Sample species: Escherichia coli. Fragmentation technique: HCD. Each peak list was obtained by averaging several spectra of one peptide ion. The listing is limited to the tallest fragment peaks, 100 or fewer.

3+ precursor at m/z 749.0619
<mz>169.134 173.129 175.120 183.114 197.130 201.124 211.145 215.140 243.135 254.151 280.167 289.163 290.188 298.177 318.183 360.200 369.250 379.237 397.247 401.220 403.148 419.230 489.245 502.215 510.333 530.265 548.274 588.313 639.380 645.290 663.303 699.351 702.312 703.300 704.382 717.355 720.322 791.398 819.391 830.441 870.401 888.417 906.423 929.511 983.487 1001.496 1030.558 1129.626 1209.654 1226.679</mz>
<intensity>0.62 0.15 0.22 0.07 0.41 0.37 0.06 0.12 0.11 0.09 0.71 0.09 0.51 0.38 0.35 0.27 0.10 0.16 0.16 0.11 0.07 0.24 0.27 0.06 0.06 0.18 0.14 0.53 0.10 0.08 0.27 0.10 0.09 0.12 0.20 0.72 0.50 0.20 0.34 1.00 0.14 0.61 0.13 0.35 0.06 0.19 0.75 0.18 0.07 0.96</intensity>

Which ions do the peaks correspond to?
y(1) +R at 175.120, y(2) +N at 289.163, y(3) +A at 360.200, y(4) +E at 489.245, y(5) +V at 588.313, y(6) +E at 717.355, y(7) +I at 830.441, y(8) +V at 929.511, y(9) +T at 1030.558, y(10) +V at 1129.626, y(11) +P at 1226.679, b(2) +[Carbamidomethyl]-IF at 318.183, b(3) +T at 419.230, b(4) +E at 548.274, b(5) +D at 663.303, b(6) +G at 720.322, b(7) +V at 819.391, b(8) +S at 906.423, y(6)-H2O at 699.351, y(11)-NH3 at 1209.654, b(3)-H2O at 401.220, b(4)-H2O at 530.265, b(5)-H2O at 645.290, b(6)-H2O at 702.312, b(8)-H2O at 888.417, b(9)-H2O at 1001.496, a(2) at 290.188, a(7) at 791.398, internal PV-CO at 169.134, internal SI-CO at 173.129, internal SI-H2O at 183.114, internal PV at 197.130, internal SI at 201.124, internal IP at 211.145, internal IE-CO at 215.140, internal IE at 243.135, internal SIP-H2O at 280.167, internal SIP at 298.177, internal VSIP at 397.247, internal TEDG at 403.148, internal PVTVI at 510.333, internal PVTVIE at 639.380

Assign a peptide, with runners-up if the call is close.
[Carbamidomethyl]-IFTEDGVSIPVTVIEVEANR (near certain)

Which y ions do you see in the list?
y1, y2, y3, y4, y5, y6, y7, y8, y9, y10 and y11.

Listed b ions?
b2, b3, b4, b5, b6, b7 and b8.